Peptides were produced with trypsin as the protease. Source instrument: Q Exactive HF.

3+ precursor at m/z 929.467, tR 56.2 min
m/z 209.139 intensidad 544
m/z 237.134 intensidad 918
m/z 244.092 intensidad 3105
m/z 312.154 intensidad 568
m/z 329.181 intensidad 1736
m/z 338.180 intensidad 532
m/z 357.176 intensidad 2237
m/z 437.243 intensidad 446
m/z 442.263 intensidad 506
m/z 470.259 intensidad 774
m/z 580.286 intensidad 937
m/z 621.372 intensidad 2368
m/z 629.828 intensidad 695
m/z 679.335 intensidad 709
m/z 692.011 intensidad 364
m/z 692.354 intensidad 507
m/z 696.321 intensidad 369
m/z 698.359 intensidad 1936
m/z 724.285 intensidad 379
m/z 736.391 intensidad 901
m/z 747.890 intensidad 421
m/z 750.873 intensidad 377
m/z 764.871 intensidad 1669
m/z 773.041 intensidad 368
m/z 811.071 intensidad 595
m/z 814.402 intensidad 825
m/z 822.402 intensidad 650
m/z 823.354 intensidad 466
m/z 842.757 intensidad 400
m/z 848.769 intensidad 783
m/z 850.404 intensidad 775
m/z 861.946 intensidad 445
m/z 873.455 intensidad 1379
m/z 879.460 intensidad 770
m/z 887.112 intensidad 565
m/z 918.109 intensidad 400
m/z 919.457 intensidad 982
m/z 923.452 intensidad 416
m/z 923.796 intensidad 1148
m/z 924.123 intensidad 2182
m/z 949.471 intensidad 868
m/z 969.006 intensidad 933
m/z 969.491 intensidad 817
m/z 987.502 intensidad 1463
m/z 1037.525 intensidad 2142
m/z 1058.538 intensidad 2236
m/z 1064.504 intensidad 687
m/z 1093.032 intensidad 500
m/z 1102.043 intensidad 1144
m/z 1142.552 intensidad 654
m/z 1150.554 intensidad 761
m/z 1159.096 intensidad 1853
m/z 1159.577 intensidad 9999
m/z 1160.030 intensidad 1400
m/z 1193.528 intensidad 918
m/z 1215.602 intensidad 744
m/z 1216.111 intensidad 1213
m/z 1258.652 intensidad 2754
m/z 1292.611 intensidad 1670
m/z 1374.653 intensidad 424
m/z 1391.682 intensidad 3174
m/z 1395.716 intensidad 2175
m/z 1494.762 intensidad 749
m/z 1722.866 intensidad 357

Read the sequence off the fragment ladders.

With a charge of 3+, the precursor at m/z 929.467 amounts to 2785.379 Da as a neutral molecule.

y ions, from the C-terminus, starting at water plus a proton (19.018):
y2 338.180: +319.162 = a gap that fits R + Y (order open)
y3 437.243: +99.063 = V
y5 621.372: +184.129 = a gap that fits A + L/I (order open)
y6 736.391: +115.019 = D
y7 873.455: +137.064 = H
y8 987.502: +114.047 = N
y9 1058.538: +71.036 = A
y10 1159.577: +101.039 = T
y11 1258.652: +99.075 = V
y12 1395.716: +137.064 = H
From the last y ion to the intact peptide (MH+): 1390.67 = unidentified residues

b-ion ladder, read starting at the N-terminus, from a single proton (1.007):
b? 244.092: +243.085 = a gap that fits D + Q, or E + N, or G + W (order open)
b? 357.176: +113.084 = L/I
b? 470.259: +113.083 = L/I
b? 850.404: +380.145 = unidentified residues
b? 949.471: +99.067 = V
b? 1064.504: +115.033 = D
b? 1193.528: +129.024 = E
b? 1292.611: +99.083 = V
b? 1391.682: +99.071 = V

Partial sequence: (243.085 Da)LL(380.145 Da)VDEVVHVTANHD(184.129 Da)V(319.162 Da). Leu and Ile weigh the same, so both are written L.

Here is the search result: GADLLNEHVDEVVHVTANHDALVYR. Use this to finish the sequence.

Gap 243.085 -> GAD (243.086)
Gap 380.145 -> NEH (380.144)
Gap 184.129 -> AL (184.121)
Gap 319.162 -> YR (319.164)
Whole peptide: calculated 2785.378 Da, measured 2785.379.

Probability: 99%
Ion assignments: 338.180 (y2+ +YR); 437.243 (y3+ +V); 621.372 (y5+ +AL); 736.391 (y6+ +D); 873.455 (y7+ +H); 987.502 (y8+ +N); 1058.538 (y9+ +A); 1159.577 (y10+ +T); 580.286 (y10++); 1258.652 (y11+ +V); 629.828 (y11++); 1395.716 (y12+ +H); 698.359 (y12++); 1494.762 (y13+ +V); 747.890 (y13++); 1722.866 (y15+ +EV); 861.946 (y15++); 919.457 (y16++ +D); 969.006 (y17++ +V); 1037.525 (y18++ +H); 1102.043 (y19++ +E); 1215.602 (y21++ +LN); 244.092 (b3+ +GAD); 357.176 (b4+ +L); 470.259 (b5+ +L); 850.404 (b8+ +NEH); 949.471 (b9+ +V); 1064.504 (b10+ +D); 1193.528 (b11+ +E); 1292.611 (b12+ +V); 1391.682 (b13+ +V); 764.871 (b14++ +H); 814.402 (b15++ +V); 969.491 (y8-H2O+); 1142.552 (y10-NH3+); 1093.032 (y19-H2O++); 1150.554 (y20-NH3++); 696.321 (b7-NH3+); 1374.653 (b13-NH3+); 1216.111 (b23-H2O++); 329.181 (a4+); 442.263 (a5+); 923.452 (p-H2O+++); 923.796 (p-NH3+++); 209.139 (int. HV-CO); 237.134 (int. HV); 924.123 (p-NH3+++ iso1)